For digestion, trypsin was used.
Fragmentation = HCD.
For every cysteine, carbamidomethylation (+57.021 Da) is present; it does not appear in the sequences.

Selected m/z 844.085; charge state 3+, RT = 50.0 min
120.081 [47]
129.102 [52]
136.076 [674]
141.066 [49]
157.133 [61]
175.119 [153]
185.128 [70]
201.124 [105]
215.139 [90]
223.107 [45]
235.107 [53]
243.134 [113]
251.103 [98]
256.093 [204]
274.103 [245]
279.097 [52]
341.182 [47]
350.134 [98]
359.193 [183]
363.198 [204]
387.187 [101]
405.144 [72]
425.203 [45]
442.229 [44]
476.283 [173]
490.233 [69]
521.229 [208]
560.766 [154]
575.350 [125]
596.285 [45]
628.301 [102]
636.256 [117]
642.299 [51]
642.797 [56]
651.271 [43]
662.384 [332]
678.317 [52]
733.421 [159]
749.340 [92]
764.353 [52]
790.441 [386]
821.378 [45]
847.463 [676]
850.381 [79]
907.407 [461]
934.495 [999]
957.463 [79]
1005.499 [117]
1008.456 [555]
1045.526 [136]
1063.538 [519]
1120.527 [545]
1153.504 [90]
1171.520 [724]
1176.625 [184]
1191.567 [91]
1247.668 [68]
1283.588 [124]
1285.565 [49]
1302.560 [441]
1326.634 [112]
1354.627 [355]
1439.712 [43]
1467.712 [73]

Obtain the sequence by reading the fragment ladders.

The precursor, m/z 844.085 with charge state 3+, has neutral mass 2529.233 Da.

Stepping through the y ions from the C-terminus, beginning from water plus a proton (19.018):
y1 175.119: +156.101 = R
y3 363.198: +188.079 = perhaps G + M, or S + T (order unknown)
y4 476.283: +113.085 = L/I
y5 575.350: +99.067 = V
y6 662.384: +87.034 = S
y7 733.421: +71.037 = A
y8 790.441: +57.020 = G
y9 847.463: +57.022 = G
y10 934.495: +87.032 = S
y11 1063.538: +129.043 = E
y12 1176.625: +113.087 = L/I
y13 1247.668: +71.043 = A
From the last y ion up to MH+: 1282.57 = a gap (residues unknown)

Start at 1.007 (a proton) and follow the b series from the N-terminus:
b2 251.103: +250.096 = perhaps S + Y (order unknown)
b 651.271: +400.168 = a gap (residues unknown)
b 764.353: +113.082 = L/I
b 821.378: +57.025 = G
b 1005.499: +184.121 = perhaps A + L/I (order unknown)
b 1120.527: +115.028 = D
b 1283.588: +163.061 = Y
b 1354.627: +71.039 = A
b 1467.712: +113.085 = L/I

Reading, N- to C-terminus: (250.096 Da)(400.168 Da)LG(184.121 Da)DYALESGGASVL(188.079 Da)R (unresolved stretches are given as masses). Each L may be isoleucine.

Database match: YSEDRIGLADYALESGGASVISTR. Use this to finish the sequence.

Gap 250.096 -> YS (250.095)
Gap 400.168 -> EDR (400.171)
Gap 184.121 -> LA (184.121)
Gap 188.079 -> ST (188.080)
Whole peptide: calculated 2529.235 Da, measured 2529.233.

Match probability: 99%
Annotated peaks: 136.076 is imm. Y, 157.133 is int(LA-CO), 175.119 is y_1, 185.128 is int(LA), 201.124 is int(IS), 215.139 is int(LE-CO), 223.107 is a_2, 235.107 is int(YA), 243.134 is int(LE), 251.103 is b_2, 256.093 is int(ESG-H2O), 274.103 is int(ESG), 279.097 is int(DY), 350.134 is int(ADY), 363.198 is y_3, 387.187 is int(LESG), 476.283 is y_4, 560.766 is b_10++, 575.350 is y_5, 642.299 is b_11++, 642.797 is b_11++ M+1, 651.271 is b_5, 662.384 is y_6, 733.421 is y_7, 764.353 is b_6, 790.441 is y_8, 821.378 is b_7, 847.463 is y_9, 934.495 is y_10, 1005.499 is b_9, 1045.526 is y_11-H2O, 1063.538 is y_11, 1120.527 is b_10, 1176.625 is y_12, 1247.668 is y_13, 1283.588 is b_11, 1326.634 is a_12, 1354.627 is b_12, 1439.712 is a_13, 1467.712 is b_13